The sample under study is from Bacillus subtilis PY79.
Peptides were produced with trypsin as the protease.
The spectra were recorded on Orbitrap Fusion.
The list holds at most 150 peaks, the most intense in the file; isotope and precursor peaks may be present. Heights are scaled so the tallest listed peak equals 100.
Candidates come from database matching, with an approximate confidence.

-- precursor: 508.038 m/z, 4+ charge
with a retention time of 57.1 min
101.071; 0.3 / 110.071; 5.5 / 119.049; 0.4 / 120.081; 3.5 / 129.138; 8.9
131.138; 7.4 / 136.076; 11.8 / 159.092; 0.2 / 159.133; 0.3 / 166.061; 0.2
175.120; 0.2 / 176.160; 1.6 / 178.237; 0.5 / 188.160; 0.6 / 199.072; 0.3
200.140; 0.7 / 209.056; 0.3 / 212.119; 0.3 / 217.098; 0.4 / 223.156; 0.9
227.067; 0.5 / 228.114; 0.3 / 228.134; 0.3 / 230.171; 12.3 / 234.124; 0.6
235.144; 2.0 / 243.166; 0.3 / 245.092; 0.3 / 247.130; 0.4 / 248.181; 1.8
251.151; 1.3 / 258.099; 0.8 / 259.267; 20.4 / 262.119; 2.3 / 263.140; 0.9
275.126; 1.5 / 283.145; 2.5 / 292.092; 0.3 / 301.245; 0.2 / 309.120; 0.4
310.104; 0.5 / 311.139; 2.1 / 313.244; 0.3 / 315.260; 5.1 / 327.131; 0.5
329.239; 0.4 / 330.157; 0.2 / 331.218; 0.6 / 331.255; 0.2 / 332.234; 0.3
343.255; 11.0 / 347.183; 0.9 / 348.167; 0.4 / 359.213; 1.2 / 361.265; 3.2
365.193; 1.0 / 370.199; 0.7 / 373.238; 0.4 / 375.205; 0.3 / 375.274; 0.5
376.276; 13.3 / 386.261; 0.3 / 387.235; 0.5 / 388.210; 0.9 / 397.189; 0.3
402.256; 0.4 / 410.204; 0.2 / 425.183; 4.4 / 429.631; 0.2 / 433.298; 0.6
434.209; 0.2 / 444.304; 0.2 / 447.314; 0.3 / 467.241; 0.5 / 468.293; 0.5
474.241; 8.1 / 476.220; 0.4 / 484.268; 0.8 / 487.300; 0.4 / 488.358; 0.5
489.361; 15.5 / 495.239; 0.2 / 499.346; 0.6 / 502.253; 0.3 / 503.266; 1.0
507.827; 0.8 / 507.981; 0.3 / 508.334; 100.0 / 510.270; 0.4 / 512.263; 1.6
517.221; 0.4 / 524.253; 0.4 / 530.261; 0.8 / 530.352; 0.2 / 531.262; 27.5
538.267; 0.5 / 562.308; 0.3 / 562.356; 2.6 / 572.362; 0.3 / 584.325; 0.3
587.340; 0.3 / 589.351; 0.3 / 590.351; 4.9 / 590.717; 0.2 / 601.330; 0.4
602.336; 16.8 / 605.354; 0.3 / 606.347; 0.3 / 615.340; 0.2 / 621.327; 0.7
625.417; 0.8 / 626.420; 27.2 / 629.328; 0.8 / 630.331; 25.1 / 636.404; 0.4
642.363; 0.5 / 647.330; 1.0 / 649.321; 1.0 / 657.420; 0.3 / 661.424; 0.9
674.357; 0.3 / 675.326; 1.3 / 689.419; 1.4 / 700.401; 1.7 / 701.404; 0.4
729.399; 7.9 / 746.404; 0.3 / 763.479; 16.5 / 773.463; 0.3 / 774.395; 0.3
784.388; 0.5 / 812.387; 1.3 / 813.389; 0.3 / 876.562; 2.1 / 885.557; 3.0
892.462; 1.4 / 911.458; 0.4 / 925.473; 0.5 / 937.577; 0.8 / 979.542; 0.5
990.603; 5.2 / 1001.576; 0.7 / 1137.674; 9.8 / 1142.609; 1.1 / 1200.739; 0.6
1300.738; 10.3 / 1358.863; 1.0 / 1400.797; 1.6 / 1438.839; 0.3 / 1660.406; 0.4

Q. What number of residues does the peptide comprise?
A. The peptide has 13 residues.

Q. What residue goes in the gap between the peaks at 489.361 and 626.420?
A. Gap of 137.059 observed, consistent with residue mass 137.059 for histidine (H).

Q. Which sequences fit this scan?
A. (+229.16)-EDGVVYFNIHHIK(+229.16) (confidence 0.99)

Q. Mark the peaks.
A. 110.071 (immonium H), 120.081 (immonium F), 129.138 (reporter), 131.138 (reporter), 136.076 (immonium Y), 200.140 (NI-CO internal), 223.156 (IH-CO internal), 228.134 (NI internal), 230.171 (tag ion), 234.124 (FN-CO internal), 235.144 (VY-CO internal), 247.130 (HH-CO internal), 251.151 (IH internal), 262.119 (FN internal), 263.140 (VY internal), 275.126 (HH internal), 283.145 (YF-CO internal), 311.139 (YF internal), 331.218 (a1), 359.213 (b1), 365.193 (NIH internal), 375.205 (FNI internal), 376.276 (y1), 388.210 (IHH internal), 425.183 (YFN internal), 474.241 (b2), 489.361 (y2), 502.253 (NIHH internal), 503.266 (a3), 512.263 (FNIH internal), 524.253 (VYFN internal), 531.262 (b3), 538.267 (YFNI internal), 602.336 (a4), 626.420 (y3), 630.331 (b4), 642.363 (y8-NH3++), 700.401 (y9++), 701.404 (a5), 729.399 (b5), 763.479 (y4), 876.562 (y5), 892.462 (b6), 990.603 (y6), 1137.674 (y7), 1300.738 (y8)

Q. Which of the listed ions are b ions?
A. b1, b2, b3, b4, b5 and b6.

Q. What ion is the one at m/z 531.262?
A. m/z 531.262 = b3; the first 3 residues (EDG), charge 1+.